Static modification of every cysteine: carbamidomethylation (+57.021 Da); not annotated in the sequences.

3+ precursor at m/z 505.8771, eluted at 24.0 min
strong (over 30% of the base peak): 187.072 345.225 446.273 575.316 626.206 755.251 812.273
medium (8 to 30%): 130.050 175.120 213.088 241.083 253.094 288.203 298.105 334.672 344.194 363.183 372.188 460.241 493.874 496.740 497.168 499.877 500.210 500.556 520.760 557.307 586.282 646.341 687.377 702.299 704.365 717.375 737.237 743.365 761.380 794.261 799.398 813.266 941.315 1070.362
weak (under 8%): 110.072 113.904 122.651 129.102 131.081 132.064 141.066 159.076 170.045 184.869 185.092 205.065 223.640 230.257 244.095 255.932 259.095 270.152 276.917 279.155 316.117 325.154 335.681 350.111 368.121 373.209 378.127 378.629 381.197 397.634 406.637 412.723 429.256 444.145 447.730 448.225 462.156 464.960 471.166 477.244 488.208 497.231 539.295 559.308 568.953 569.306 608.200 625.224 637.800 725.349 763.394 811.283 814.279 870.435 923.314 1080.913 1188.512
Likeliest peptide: DHN(deam)EEEGEETGLR - 0.99
Molecular formula: C59H90N18O29 | Theoretical neutral mass: 1514.6121 Da | Mass error: -1.7 ppm | Backbone bonds with an ion: 11 of 12
Ions assigned: y5 575.316, y4 446.273, y3 345.225, b6 755.251, b5 626.206, int. EG 187.072, b7 812.273, b8 941.315, y7 761.380, y5-18 557.307, b2 253.094, y6 704.365, y1 175.120, prec-17(3+) 500.210, b4 497.168, y7-18 743.365, int. EE-18 241.083, prec-18(3+) 499.877, int. EEG-18 298.105, b7-18 794.261, b6-18 737.237, y2 288.203, b9 1070.362, y7-18(2+) 372.188, y4(2+) 223.640, b7(2+) 406.637, int. TG 159.076, b3 368.121, b5-18 608.200, b8(2+) 471.166, int. EE 259.095, b8-18 923.314, b8-18(2+) 462.156, b3-18 350.111, y5-18(2+) 279.155, b7-18(2+) 397.634, b6(2+) 378.127, int. EEG 316.117, y7(2+) 381.197, int. TG-18 141.066, immonium H 110.072, int. TG-28 131.081

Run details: The material is from Homo sapiens. Protein digestion was performed with trypsin. Precursor fragmentation: HCD.